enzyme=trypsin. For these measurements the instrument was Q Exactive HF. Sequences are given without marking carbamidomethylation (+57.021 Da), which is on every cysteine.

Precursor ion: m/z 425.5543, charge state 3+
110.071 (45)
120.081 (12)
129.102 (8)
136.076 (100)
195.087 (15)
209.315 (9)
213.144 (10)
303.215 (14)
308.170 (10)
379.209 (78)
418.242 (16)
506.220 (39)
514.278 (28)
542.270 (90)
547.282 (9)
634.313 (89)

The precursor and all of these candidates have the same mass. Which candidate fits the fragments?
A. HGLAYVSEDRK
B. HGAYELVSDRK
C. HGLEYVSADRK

A, namely HGLAYVSEDRK. Matching b and y ions: 8 for A, 3 for B and 4 for C.

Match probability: 0.99
Ion assignments:
- imm. H, 110.071
- y1-H2O, 129.102
- imm. Y, 136.076
- b2, 195.087
- y2, 303.215
- b3, 308.170
- b4, 379.209
- y3, 418.242
- a5, 514.278
- b5, 542.270
- y4, 547.282
- y5, 634.313